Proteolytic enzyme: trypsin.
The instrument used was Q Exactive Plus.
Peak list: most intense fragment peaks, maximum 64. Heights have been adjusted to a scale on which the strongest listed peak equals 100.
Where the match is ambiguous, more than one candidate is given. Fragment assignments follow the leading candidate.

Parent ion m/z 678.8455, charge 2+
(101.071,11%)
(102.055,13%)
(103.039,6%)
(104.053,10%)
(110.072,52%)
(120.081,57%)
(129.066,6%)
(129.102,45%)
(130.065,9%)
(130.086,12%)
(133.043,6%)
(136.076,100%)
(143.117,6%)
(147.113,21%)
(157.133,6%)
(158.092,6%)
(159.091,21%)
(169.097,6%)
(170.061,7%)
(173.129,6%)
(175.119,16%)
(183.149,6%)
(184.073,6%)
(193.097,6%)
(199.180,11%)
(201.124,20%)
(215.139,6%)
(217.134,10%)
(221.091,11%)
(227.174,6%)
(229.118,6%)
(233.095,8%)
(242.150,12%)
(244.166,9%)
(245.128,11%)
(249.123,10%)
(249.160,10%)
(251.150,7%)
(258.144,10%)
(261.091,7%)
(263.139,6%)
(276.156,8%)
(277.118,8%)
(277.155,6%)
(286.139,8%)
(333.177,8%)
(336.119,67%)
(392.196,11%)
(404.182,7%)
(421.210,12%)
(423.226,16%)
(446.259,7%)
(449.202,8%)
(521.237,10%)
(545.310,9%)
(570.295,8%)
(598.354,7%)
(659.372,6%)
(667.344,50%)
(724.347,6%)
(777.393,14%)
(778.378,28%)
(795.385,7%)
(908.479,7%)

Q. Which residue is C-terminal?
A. K, lysine.

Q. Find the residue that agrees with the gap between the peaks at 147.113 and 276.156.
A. A residue mass of 129.043, that of glutamate (E), matches the observed gap of 129.043.

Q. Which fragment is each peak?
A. 147.113 = y1, 276.156 = y2, 423.226 = y3, 570.295 = y4, 667.344 = y5, 908.479 = y7, 221.091 = b2, 336.119 = b3, 449.202 = b4, 129.102 = y1-H2O, 130.086 = y1-NH3, 258.144 = y2-H2O, 777.393 = y6-H2O, 778.378 = y6-NH3, 193.097 = a2, 421.210 = a4, 199.180 = internal LI-CO, 201.124 = internal DL-CO, 217.134 = internal PF-CO, 227.174 = internal LI, 229.118 = internal DL, 242.150 = internal IQ, 245.128 = internal PF, 249.123 = internal FE-CO, 277.118 = internal FE, 286.139 = internal GDL, 392.196 = internal PFF, 521.237 = internal PFFE, 101.071 = imm Q, 102.055 = imm E, 120.081 = imm F, 136.076 = imm Y

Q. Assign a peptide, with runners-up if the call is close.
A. YGDLIQPFFEK
Probability correct: 0.99
Close rivals: none close

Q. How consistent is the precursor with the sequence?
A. Referenced to the computed m/z of 678.8454, the error is +0.2 ppm.